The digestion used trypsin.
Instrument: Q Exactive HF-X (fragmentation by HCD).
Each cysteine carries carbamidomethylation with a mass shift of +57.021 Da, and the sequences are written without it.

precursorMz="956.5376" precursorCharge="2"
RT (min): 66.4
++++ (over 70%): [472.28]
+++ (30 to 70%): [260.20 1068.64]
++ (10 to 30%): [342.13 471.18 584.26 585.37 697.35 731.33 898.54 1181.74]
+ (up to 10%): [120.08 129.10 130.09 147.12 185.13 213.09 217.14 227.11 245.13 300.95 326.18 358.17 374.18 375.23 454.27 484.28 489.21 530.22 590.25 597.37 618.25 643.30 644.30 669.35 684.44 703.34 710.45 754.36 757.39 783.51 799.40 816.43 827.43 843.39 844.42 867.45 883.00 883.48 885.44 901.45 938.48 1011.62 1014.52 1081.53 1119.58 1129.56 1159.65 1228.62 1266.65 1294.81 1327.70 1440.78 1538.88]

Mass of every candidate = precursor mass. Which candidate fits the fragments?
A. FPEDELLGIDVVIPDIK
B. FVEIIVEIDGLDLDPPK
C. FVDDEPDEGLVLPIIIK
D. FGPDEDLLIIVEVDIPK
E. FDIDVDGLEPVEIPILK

Selected: A, FPEDELLGIDVVIPDIK.

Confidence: 0.99
Peaks accounted for:
147.12 → y1+
260.20 → y2+
375.23 → y3+
472.28 → y4+
585.37 → y5+
684.44 → y6+
783.51 → y7+
898.54 → y8+
1011.62 → y9+
1068.64 → y10+
1181.74 → y11+
1294.81 → y12+
1538.88 → y14+
883.00 → y16++
245.13 → b2+
374.18 → b3+
489.21 → b4+
618.25 → b5+
731.33 → b6+
844.42 → b7+
901.45 → b8+
1014.52 → b9+
1129.56 → b10+
1228.62 → b11+
1327.70 → b12+
1440.78 → b13+
129.10 → y1-H2O+
130.09 → y1-NH3+
454.27 → y4-H2O+
217.14 → a2+
590.25 → a5+
703.34 → a6+
816.43 → a7+
213.09 → int(PD)
227.11 → int(PE)
326.18 → int(IPD)
342.13 → int(PED)
358.17 → int(DEL)
471.18 → int(PEDE)
584.26 → int(PEDEL)
697.35 → int(PEDELL)
120.08 → immonium F